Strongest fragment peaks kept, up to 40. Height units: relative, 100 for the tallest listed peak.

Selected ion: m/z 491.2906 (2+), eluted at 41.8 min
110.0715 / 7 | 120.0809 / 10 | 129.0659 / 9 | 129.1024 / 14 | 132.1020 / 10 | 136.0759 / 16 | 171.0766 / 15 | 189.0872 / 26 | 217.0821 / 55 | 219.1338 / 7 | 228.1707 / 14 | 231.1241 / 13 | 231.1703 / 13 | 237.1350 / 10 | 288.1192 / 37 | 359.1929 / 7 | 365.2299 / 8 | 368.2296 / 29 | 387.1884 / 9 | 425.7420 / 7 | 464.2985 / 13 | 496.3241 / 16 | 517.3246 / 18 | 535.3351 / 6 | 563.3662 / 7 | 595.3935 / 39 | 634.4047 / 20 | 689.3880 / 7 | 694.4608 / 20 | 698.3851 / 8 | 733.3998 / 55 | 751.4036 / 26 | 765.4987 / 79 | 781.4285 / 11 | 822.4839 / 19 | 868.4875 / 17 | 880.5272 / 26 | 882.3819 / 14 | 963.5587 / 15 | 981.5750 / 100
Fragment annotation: 110.0715: imm. H; 132.1020: y1; 189.0872: a2; 217.0821: b2; 228.1707: internal VK; 231.1703: y2; 237.1350: internal HV; 288.1192: b3; 359.1929: a4; 365.2299: internal VKH; 368.2296: y3; 387.1884: b4; 425.7420: b8^2; 464.2985: internal VVKH; 496.3241: y4; 595.3935: y5; 694.4608: y6; 733.3998: b7-H2O; 751.4036: b7; 765.4987: y7; 880.5272: y8; 981.5750: precursor
Peptide call: TDAVVKHVL, 99%
PTMs: none
Monoisotopic mass: 980.5655 Da
Precursor mass error: +1.2 ppm
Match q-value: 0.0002
Protein: Coatomer subunit alpha (COPA, P53621)
Taxon: Homo sapiens
Precursor neutral mass: 980.567 Da

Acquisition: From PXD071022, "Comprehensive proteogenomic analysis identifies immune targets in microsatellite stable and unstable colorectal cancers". The sample was sourced from Homo sapiens. HLA class I immunopeptidomics of primary colorectal tumours was combined with matched RNA-seq. The aim was to find tumour-associated and aberrantly expressed tumour-specific antigens, and to test whether microsatellite-stable tumours are antigen poor compared with microsatellite-unstable ones. Each tumour gave one immunoprecipitation, injected twice. The spectra come from peptides that were not subjected to protease digestion. Source instrument: Orbitrap Ascend.